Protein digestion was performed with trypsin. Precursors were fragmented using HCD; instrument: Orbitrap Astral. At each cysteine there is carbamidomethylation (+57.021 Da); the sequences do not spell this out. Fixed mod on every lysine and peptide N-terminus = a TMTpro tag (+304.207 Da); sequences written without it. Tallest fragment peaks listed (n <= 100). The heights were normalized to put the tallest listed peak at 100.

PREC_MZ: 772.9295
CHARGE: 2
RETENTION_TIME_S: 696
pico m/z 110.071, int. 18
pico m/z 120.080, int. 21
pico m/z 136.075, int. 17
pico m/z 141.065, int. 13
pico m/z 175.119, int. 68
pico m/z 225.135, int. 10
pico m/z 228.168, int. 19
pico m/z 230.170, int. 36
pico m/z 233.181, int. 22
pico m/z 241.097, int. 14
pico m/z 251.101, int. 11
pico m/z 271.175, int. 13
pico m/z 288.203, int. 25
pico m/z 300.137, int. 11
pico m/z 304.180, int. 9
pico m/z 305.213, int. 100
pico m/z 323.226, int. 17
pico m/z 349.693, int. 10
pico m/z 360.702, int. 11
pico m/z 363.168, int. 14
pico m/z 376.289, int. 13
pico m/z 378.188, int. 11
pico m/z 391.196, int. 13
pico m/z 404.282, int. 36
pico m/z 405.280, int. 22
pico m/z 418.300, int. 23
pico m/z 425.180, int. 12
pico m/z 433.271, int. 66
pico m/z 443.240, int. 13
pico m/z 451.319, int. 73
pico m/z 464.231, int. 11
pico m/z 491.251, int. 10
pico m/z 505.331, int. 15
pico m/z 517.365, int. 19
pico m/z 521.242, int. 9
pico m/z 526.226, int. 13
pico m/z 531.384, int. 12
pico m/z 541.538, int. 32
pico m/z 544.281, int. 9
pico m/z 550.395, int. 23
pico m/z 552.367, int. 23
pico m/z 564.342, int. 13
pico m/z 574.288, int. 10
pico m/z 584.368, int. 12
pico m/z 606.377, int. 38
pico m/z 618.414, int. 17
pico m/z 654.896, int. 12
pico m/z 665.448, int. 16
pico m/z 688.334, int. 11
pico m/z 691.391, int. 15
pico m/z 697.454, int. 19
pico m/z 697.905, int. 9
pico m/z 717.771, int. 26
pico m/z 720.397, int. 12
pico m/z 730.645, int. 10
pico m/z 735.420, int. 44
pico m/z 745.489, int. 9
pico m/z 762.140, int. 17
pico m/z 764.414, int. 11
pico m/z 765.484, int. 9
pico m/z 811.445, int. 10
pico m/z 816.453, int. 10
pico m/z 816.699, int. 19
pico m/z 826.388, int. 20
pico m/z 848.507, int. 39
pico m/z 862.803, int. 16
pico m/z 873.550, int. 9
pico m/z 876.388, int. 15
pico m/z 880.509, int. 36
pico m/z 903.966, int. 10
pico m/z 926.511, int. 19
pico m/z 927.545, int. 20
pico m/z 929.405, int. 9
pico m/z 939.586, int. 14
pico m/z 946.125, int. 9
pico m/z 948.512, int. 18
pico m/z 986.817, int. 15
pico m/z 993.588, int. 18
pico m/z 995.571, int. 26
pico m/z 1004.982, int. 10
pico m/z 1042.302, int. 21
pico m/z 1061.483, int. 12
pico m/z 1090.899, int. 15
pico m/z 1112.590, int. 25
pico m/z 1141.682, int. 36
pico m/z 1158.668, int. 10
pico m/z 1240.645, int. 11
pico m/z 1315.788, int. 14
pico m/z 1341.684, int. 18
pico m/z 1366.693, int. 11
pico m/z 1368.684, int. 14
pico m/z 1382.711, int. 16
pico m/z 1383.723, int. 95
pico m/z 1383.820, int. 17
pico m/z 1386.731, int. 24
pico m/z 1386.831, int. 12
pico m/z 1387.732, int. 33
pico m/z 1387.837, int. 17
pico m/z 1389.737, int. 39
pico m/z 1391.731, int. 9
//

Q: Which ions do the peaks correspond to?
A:
ion	m/z
y1	175.119
y2	288.203
y4	564.342
y7	926.511
y8	1112.590
b1	433.271
b3	720.397
y2-NH3	271.175
b7-NH3	1240.645
a1	405.280
parent-NH3^2+	764.414
Imm-F	120.080
Imm-Y	136.075
intact tag	305.213

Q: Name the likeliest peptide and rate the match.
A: QWTFNYILR
Reliability: 0.99
Probable second peptide in the scan: VLTFDLTK [z=2] - y1 451.319, b2 517.365, y2 552.367, b3 618.414, y3 665.448, b4 765.484, b5 880.509, y5 927.545, b6 993.588, y7 1141.682